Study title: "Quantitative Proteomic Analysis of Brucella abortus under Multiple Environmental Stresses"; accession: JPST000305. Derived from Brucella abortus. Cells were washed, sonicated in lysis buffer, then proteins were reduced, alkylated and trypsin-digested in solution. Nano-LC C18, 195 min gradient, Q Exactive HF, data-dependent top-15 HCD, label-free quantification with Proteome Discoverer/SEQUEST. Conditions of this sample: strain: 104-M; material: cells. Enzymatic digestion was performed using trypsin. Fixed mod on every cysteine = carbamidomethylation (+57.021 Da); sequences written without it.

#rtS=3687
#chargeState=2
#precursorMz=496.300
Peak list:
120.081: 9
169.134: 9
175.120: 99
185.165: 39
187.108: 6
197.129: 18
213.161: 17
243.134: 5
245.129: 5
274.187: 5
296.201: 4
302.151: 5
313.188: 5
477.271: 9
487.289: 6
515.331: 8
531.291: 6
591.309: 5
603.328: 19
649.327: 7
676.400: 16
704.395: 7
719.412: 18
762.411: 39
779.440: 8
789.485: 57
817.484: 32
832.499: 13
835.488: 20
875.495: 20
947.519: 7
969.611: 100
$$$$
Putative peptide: VLLENLLR with a sodium ion in place of a proton (+21.982 Da) (unlocalised)
Posterior probability: 90%
Organism: Brucella abortus | Neutral mass: 990.585 Da
Peaks accounted for:
| m/z | ion |
|---|---|
| 175.120 | y1+ |
| 515.331 | y4+ |
| 779.440 | y6+ |
| 213.161 | b2+ |
| 477.271 | b4+ |
| 591.309 | b5+ |
| 704.395 | b6+ |
| 817.484 | b7+ |
| 649.327 | y5-NH3+ |
| 762.411 | y6-NH3+ |
| 875.495 | y7-NH3+ |
| 185.165 | a2+ |
| 676.400 | a6+ |
| 789.485 | a7+ |
| 487.289 | precursor-H2O++ |